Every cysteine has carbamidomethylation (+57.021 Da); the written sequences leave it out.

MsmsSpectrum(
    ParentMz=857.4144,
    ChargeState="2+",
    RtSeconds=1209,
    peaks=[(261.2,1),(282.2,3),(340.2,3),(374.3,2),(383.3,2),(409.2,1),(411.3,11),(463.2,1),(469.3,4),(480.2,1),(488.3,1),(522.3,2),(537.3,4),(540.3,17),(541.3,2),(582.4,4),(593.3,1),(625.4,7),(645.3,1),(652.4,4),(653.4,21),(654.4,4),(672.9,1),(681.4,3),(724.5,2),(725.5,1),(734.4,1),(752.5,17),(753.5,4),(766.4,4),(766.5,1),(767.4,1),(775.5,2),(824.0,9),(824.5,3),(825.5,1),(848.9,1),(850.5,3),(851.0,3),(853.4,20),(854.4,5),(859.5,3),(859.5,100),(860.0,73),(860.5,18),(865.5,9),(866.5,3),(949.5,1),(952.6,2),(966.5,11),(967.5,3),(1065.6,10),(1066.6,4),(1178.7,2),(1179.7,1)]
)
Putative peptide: M(ox)IDSSLEFDTALIDK
Assignment confidence: highly likely, 90%
PTMs: oxidation on M1 | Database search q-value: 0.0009 | From protein: Vacuole transporter chaperone complex subunit 5 (VTC5, P38966) | Protein's organism: Saccharomyces cerevisiae | Measured neutral mass: 1712.814 Da
Assignments: none made

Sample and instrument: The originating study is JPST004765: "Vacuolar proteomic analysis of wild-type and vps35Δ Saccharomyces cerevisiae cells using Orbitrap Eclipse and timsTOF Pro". Species of origin: Saccharomyces cerevisiae. Label-free proteomics of vacuoles isolated from wild-type and vps35Δ (retromer-deficient) Saccharomyces cerevisiae BY4741 cells harvested at stationary phase. The aim is to identify retromer cargoes that accumulate on vacuoles when retromer fails and that promote vacuolar membrane curvature linked to lipid droplet degradation. Recorded for this sample: strain: BY4741; material: isolated vacuoles; genotype: wild type; time: stationary phase. Peptides were produced with trypsin as the protease. Fragment m/z values are accurate only to about 0.5.